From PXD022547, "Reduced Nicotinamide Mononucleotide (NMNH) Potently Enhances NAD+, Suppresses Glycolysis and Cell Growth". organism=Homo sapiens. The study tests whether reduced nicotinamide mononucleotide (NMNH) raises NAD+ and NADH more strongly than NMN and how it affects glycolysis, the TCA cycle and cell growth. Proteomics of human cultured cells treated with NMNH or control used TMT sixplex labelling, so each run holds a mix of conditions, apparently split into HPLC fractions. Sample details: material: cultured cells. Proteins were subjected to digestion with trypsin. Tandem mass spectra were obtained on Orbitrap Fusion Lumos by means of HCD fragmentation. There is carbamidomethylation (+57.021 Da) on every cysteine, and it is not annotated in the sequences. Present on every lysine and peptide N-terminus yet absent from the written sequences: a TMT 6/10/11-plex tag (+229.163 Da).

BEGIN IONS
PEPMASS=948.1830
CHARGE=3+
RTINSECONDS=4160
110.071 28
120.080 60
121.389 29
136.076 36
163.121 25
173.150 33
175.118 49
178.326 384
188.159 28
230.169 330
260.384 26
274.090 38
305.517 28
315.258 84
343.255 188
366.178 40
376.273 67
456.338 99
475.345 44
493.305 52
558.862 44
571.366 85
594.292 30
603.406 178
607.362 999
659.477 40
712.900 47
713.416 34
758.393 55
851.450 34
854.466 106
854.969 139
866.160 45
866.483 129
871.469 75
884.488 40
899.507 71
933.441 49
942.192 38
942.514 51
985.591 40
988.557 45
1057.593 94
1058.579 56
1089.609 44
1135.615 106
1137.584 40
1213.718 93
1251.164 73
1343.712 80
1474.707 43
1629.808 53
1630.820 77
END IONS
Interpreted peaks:
y8+	1135.615
y13+	1629.808
b1+	343.255
b2+	456.338
b3+	603.406
b6+	985.591
b6++	493.305
b8+	1213.718
b8++	607.362
b10++	712.900
b13++	854.466
a1+	315.258
prec-H2O+++	942.192
prec-NH3+++	942.514
F immonium	120.080
intact tag	230.169
b13++ M+1	854.969
y13+ M+1	1630.820
Putative peptide: LIFPERIDPNPADSQKSTQVE
Confidence in the match: high
Other candidates: none
Theoretical neutral mass: 2841.5278 Da | Error: -0.2 ppm | Bonds covered: 7 of 20 | From protein: TIP41-like protein (TIPRL, O75663) | Measured neutral mass: 2841.527 Da | Order not shown by the fragments: P4-R6, I7-D8, P9-N10, P11-D13, S14-E21